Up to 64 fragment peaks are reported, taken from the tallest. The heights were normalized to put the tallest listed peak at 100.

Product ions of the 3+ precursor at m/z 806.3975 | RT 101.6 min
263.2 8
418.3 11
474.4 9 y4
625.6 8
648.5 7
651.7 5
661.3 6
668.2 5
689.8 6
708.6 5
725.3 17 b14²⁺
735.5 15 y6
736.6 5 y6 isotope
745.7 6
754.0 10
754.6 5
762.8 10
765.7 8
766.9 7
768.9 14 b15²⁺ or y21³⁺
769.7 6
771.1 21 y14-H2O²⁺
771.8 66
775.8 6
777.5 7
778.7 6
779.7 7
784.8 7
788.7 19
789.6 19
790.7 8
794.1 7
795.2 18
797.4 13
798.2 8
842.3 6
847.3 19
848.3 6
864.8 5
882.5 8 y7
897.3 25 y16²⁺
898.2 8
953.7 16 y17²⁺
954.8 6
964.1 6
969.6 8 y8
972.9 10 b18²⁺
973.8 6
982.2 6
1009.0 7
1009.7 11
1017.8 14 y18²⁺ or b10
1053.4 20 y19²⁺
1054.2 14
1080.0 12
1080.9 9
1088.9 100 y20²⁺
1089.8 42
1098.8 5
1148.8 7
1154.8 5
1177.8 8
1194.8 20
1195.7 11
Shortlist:
1) LQAAQLPHTGVFGQSFSC(pam)PSDR [0.90]
Modifications: propionamide on C18
Formula: C105H161N31O33S
Theoretical neutral mass: 2416.1594 Da
Precursor error: +4.7 ppm
Matched intensity: 35%
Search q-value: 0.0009
From protein: Macrosialin (CD68, P34810)
Taxon: Homo sapiens
Residues whose order the peaks leave open: L1-Q2, A4-Q5, P7-Q14, S17-C18, P19-R22

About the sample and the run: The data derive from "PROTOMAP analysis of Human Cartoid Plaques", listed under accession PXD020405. Origin (species): Homo sapiens. Conditions of this sample: material: carotid atherosclerotic plaque tissue; clinical group: carotid atherosclerosis; method: SDS-PAGE in-gel tryptic digest, label-free LC-MS/MS; fraction: gel band 6. The sample was digested using trypsin. MS2 fragmentation method: CID. Fragment tolerance: 0.5 m/z.